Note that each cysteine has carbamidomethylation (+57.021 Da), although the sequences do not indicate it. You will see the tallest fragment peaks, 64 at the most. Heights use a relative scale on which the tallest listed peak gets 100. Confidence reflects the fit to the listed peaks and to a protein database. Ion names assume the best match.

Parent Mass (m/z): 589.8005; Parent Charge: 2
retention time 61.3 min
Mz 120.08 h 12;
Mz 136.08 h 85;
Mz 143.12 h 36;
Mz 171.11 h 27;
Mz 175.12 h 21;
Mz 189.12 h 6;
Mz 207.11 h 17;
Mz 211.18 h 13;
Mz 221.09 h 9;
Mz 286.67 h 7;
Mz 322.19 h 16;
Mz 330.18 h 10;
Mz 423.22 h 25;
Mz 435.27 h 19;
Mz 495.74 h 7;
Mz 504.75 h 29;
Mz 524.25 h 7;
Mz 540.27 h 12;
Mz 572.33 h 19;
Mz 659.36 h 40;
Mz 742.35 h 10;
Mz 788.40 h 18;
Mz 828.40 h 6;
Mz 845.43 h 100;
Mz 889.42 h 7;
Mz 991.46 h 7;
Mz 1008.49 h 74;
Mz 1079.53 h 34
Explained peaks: 120.08 (imm(F)) | 136.08 (imm(Y)) | 143.12 (a2) | 171.11 (b2) | 175.12 (y1) | 221.09 (internal-YG) | 322.19 (y2) | 330.18 (y5(2+)) | 423.22 (y7(2+)) | 435.27 (y3) | 495.74 (y8-18(2+)) | 504.75 (y8(2+)) | 540.27 (y9(2+)) | 572.33 (y4) | 659.36 (y5) | 788.40 (y6) | 828.40 (y7-17) | 845.43 (y7) | 991.46 (y8-17) | 1008.49 (y8) | 1079.53 (y9)
Proposed sequence: VAYGESHLFR
Confidence: 99%
Lower-ranked matches: nothing close
Mods: none
Calculated monoisotopic mass: 1177.5880 Da
Mass error: -1.3 ppm
Bond coverage: 9 of 9
From protein: Collagen alpha-1(VI) chain (COL6A1, P12109)
Protein positions: 996-1005
Protein's organism: Homo sapiens
Measured neutral mass: 1177.586 Da
Order not shown by the fragments: none

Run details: Sample source (organism): Homo sapiens. The sample: clinical group: histologically normal; time: adult; material: testis; extract: SDS-PAGE gel protein fractionation; method: gel fractionation, LTQ Orbitrap Elite; fraction: 07. Ions fragmented via HCD.